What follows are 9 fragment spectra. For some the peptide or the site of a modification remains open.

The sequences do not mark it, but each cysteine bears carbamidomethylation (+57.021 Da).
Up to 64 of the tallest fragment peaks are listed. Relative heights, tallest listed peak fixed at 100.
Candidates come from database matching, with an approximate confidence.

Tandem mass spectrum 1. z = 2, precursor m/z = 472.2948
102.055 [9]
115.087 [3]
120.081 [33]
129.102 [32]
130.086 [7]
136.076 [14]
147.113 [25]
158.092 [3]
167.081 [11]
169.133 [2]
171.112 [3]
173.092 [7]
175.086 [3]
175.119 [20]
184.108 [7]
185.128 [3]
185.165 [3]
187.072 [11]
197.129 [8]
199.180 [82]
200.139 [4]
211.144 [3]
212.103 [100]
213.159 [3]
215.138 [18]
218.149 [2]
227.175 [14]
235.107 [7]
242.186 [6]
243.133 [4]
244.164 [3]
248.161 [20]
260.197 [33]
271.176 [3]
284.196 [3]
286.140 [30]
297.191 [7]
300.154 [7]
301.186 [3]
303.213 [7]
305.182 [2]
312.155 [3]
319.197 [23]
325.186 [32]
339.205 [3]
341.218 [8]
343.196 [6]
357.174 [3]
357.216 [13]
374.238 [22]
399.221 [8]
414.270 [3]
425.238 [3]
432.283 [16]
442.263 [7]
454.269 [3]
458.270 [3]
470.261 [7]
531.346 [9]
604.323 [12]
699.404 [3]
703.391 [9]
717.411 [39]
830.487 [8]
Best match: LLGEVLATK
Conf.: near certain, 99%
Not ruled out: -
Precursor mass error: +0.1 ppm; Explained intensity: 42%; Backbone bonds with an ion: 8 of 8; Source protein: Ran GTPase activating protein 1 (NCU03207, Q7SGW2)
Peak assignments:
147.11,y1+
248.16,y2+
319.20,y3+
432.28,y4+
531.35,y5+
717.41,y7+
830.49,y8+
227.18,b2+
284.20,b3+
129.10,y1-H2O+
130.09,y1-NH3+
301.19,y3-H2O+
414.27,y4-H2O+
699.40,y7-H2O+
199.18,a2+
286.14,internal-GEV
300.15,internal-LGE
399.22,internal-LGEV
102.06,imm. E

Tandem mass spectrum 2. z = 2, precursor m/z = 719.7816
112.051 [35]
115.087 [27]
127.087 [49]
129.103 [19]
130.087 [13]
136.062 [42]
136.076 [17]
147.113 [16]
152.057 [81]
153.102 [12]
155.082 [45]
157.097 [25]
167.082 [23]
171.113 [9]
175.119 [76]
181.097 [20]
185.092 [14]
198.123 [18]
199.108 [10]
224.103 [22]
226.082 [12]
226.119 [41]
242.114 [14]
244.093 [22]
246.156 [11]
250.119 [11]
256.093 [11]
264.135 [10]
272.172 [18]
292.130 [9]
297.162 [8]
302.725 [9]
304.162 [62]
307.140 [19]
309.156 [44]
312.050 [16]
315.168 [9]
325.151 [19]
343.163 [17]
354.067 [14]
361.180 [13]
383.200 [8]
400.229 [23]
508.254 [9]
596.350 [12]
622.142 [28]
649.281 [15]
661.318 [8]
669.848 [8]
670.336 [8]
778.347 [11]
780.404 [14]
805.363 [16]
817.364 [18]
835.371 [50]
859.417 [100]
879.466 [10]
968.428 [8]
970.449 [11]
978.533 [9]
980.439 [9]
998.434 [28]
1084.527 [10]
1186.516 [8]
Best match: GPSTYGGGS(ph)SFADR
Conf.: toss-up, 50%
Not ruled out: GPSTYGGGSS(ph)FADR [long shot, 35%]
Same sequence; the site is what is uncertain.
Source protein: Translation initiation factor 4B (NCU00457, Q7RXY7)
Peak assignments under the best match:
175.12,y1+
361.18,y3+
508.25,y4+
155.08,b2+
242.11,b3+
343.16,b4+
778.35,y8-H3PO4+
835.37,y9-H3PO4+
998.43,y10-H3PO4+
1186.52,y12-H3PO4+
224.10,b3-H2O+
325.15,b4-H2O+
127.09,a2+
315.17,a4+
136.08,imm. Y

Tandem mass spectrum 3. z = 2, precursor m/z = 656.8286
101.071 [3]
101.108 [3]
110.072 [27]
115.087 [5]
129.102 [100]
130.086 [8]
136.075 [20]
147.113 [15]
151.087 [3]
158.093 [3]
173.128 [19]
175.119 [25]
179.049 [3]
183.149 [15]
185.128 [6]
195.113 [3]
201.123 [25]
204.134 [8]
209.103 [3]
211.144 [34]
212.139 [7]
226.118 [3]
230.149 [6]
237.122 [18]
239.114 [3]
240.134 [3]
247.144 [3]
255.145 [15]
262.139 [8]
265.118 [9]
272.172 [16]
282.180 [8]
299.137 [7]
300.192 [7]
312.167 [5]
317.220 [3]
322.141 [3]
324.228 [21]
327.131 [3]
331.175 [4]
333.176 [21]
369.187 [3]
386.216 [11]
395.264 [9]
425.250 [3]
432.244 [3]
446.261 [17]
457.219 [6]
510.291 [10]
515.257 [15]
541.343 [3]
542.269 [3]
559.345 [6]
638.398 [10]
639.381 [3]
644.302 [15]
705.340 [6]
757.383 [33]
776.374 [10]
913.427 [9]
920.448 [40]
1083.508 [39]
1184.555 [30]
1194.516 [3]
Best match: KTYYLEENPR
Conf.: near certain, 99%
Not ruled out: -
Precursor mass error: -2.5 ppm; Explained intensity: 36%; Backbone bonds with an ion: 9 of 9; Source protein: 2-isopropylmalate synthase (leu-4, Q7SFM2)
Peak assignments:
175.12,y1+
272.17,y2+
386.22,y3+
515.26,y4+
644.30,y5+
757.38,y6+
920.45,y7+
1083.51,y8+
542.27,y8++
1184.56,y9+
230.15,b2+
158.09,y1-NH3+
255.15,y2-NH3+
369.19,y3-NH3+
212.14,b2-H2O+
101.11,a1+
136.08,imm. Y

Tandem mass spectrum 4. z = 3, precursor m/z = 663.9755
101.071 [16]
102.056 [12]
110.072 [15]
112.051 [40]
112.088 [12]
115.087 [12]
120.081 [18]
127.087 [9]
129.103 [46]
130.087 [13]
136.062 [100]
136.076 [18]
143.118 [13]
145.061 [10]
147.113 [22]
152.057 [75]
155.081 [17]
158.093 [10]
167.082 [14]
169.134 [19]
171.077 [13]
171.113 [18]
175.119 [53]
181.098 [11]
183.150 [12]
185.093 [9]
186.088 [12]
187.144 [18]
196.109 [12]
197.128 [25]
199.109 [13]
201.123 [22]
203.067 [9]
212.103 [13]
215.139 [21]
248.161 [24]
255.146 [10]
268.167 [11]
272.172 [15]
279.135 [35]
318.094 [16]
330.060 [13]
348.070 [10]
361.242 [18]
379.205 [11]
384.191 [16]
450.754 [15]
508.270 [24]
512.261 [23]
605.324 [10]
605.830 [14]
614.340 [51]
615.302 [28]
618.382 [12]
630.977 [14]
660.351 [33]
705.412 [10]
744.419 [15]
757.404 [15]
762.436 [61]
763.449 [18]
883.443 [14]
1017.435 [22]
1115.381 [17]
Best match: GRTS(ph)QSTSDDIGSGSILTK
Conf.: toss-up, 50%
Not ruled out: GRT(ph)SQSTSDDIGSGSILTK [long shot, 20%]; GRTSQS(ph)TSDDIGSGSILTK [long shot, 10%]; GRTSQSTS(ph)DDIGSGSILTK [long shot, 10%]
Same sequence; the site is what is uncertain.
Source protein: DH domain-containing protein (NCU10282, A7UW66)
Peak assignments under the best match:
147.11,y1+
248.16,y2+
361.24,y3+
618.38,y6+
705.41,y7+
762.44,y8+
158.09,b3++
129.10,y1-H2O+
130.09,y1-NH3+
744.42,y8-H2O+
512.26,b5-H3PO4+
1017.44,b10-H3PO4+
101.07,imm. Q
112.09,imm. R-NH3

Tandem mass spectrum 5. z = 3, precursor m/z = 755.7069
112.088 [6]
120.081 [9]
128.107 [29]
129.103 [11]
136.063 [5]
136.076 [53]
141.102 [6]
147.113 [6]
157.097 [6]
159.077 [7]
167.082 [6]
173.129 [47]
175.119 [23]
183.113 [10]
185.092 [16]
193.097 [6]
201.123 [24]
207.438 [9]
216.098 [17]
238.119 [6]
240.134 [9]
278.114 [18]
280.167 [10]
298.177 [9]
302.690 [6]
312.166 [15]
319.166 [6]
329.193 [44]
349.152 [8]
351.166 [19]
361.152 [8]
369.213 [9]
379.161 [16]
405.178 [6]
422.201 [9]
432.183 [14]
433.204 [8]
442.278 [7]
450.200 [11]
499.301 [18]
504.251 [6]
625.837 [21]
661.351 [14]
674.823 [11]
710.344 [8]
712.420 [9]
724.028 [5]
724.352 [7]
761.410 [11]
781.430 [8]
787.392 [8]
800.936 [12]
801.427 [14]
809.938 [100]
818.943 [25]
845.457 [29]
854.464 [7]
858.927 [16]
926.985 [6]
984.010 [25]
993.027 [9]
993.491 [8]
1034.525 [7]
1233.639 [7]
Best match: VTGGYAPSIAPSERS(ph)NVGLPGR
Conf.: likely, 75%
Not ruled out: VTGGYAPSIAPS(ph)ERSNVGLPGR [long shot, 20%]
Same sequence; the site is what is uncertain.
Source protein: Uncharacterized protein (NCU09370, V5IQW5)
Peak assignments under the best match:
175.12,y1+
329.19,y3+
442.28,y4+
499.30,y5+
712.42,y7+
674.82,y12++
710.34,y13++
858.93,y16++
201.12,b2+
312.17,y3-NH3+
781.43,y8-H3PO4+
625.84,y12-H3PO4++
661.35,y13-H3PO4++
761.41,y15-H3PO4++
809.94,y16-H3PO4++
845.46,y17-H3PO4++
926.99,y18-H3PO4++
984.01,y20-H3PO4++
1034.53,y21-H3PO4++
183.11,b2-H2O+
240.13,b3-H2O+
173.13,a2+
129.10,internal-VG-CO
157.10,internal-VG
159.08,internal-TG
167.08,internal-PS-H2O
185.09,internal-PS
216.10,internal-TGG
278.11,internal-GGY
280.17,internal-PSI-H2O
298.18,internal-PSI
349.15,internal-GGYA
369.21,internal-APSI
379.16,internal-TGGY
112.09,imm. R-NH3
136.08,imm. Y

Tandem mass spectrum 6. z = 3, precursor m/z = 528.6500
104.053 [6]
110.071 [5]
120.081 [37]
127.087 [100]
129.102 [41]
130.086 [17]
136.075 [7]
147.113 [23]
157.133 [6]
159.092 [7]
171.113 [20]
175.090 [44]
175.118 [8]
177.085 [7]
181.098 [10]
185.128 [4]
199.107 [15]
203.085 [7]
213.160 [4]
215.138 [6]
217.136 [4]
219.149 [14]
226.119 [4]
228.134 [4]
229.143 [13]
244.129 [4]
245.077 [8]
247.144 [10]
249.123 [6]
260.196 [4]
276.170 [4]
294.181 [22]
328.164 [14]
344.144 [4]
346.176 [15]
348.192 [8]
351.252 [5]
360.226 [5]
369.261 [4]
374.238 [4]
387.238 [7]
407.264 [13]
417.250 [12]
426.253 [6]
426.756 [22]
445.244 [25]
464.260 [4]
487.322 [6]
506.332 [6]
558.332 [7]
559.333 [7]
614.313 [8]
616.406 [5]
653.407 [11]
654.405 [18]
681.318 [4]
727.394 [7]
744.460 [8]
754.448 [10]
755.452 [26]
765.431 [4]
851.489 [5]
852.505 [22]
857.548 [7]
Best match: KDEVAALLEKLNLK
Conf.: very likely, 90%
Not ruled out: -
Precursor mass error: -0.8 ppm; Explained intensity: 17%; Backbone bonds with an ion: 8 of 13; Source protein: Elongation factor 2 (cot-3, Q96X45)
Peak assignments:
147.11,y1+
260.20,y2+
374.24,y3+
487.32,y4+
744.46,y6+
857.55,y7+
244.13,b2+
614.31,b6+
727.39,b7+
129.10,y1-H2O+
130.09,y1-NH3+
226.12,b2-H2O+

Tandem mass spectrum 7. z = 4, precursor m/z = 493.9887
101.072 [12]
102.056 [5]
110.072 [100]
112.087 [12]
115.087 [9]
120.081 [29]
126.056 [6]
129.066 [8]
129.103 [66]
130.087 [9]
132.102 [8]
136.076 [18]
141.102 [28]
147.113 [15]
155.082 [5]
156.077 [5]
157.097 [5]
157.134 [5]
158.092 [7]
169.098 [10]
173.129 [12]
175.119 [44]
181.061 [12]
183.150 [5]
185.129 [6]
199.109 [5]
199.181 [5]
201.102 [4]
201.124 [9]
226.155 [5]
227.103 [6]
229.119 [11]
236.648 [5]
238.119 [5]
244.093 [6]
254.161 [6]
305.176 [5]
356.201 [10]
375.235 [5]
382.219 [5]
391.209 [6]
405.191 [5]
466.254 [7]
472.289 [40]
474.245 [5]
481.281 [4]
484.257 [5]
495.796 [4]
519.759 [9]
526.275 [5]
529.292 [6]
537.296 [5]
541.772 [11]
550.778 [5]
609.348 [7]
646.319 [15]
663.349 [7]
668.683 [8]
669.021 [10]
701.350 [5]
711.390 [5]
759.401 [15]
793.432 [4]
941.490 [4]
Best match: RRTS(ph)LDQQDPSHPSLR
Conf.: toss-up, 60%
Not ruled out: RRT(ph)SLDQQDPSHPSLR [long shot, 30%]
Same sequence; the site is what is uncertain.
Source protein: DUF7924 domain-containing protein (NCU05130, Q7RYF1)
Peak assignments under the best match:
175.12,y1+
375.24,y3+
472.29,y4+
236.65,y4++
609.35,y5+
305.18,y5++
793.43,y7+
405.19,b6++
158.09,y1-NH3+
711.39,b6-H3PO4+
356.20,b6-H3PO4++
484.26,b8-H3PO4++
541.77,b9-H3PO4++
101.07,imm. Q
110.07,imm. H
112.09,imm. R-NH3

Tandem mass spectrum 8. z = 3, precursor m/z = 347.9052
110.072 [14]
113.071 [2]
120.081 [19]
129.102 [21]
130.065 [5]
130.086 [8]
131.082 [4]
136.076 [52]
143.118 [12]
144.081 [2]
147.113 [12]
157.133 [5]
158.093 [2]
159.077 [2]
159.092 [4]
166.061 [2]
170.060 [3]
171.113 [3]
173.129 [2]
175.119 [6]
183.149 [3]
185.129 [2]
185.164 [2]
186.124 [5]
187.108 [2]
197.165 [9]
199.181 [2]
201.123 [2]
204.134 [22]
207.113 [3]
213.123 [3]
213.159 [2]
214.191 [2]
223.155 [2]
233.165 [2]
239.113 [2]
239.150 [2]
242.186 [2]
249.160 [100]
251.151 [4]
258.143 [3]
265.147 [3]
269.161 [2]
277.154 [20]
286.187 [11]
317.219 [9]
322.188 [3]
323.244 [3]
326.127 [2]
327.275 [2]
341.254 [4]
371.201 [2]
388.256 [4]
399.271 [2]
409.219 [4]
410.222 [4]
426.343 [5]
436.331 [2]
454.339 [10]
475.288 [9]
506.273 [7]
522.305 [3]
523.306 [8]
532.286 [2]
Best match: KIVLLSAIGK
Conf.: near certain, 99%
Not ruled out: -
Precursor mass error: -1.9 ppm; Explained intensity: 25%; Backbone bonds with an ion: 8 of 9; Source protein: Pentafunctional AROM polypeptide (aro-1, Q8X071)
Peak assignments:
147.11,y1+
204.13,y2+
317.22,y3+
388.26,y4+
475.29,y5+
242.19,b2+
341.25,b3+
454.34,b4+
129.10,y1-H2O+
130.09,y1-NH3+
186.12,y2-H2O+
187.11,y2-NH3+
323.24,b3-H2O+
436.33,b4-H2O+
214.19,a2+
426.34,a4+

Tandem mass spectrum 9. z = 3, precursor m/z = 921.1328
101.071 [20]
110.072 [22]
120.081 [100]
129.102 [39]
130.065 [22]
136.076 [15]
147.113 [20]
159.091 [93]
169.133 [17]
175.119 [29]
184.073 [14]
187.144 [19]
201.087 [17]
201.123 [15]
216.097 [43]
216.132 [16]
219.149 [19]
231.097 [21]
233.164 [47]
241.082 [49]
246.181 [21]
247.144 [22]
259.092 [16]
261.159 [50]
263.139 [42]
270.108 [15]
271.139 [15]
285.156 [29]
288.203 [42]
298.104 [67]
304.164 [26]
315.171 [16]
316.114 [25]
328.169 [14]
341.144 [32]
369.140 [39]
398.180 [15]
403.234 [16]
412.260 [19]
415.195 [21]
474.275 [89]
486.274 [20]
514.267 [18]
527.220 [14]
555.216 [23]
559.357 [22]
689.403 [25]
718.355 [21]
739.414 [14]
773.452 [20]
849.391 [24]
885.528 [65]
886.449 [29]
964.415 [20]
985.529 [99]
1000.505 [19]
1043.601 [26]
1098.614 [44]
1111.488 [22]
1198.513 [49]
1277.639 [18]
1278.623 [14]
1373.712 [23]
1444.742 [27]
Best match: EEGAWTIQGVFVASNEGTPVSKPMVK
Conf.: very likely, 90%
Not ruled out: -
Precursor mass error: -1.0 ppm; Explained intensity: 45%; Backbone bonds with an ion: 10 of 25; Source protein: Aspartate--tRNA ligase, cytoplasmic (NCU00915, Q7SFD2)
Peak assignments:
147.11,y1+
246.18,y2+
474.28,y4+
689.40,y6+
885.53,y8+
1043.60,y10+
1373.71,y13+
1444.74,y14+
259.09,b2+
316.11,b3+
129.10,y1-H2O+
241.08,b2-H2O+
298.10,b3-H2O+
369.14,b4-H2O+
555.22,b5-H2O+
231.10,a2+
285.16,internal-QGV
304.16,internal-GVF
328.17,internal-PMV
403.23,internal-GVFV
101.07,imm. Q
120.08,imm. F
159.09,imm. W

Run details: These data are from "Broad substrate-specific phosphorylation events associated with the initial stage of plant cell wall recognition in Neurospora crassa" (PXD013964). The sample analysed here came from Neurospora crassa. The peptides come from proteins digested with trypsin. Analysis was carried out on Q Exactive.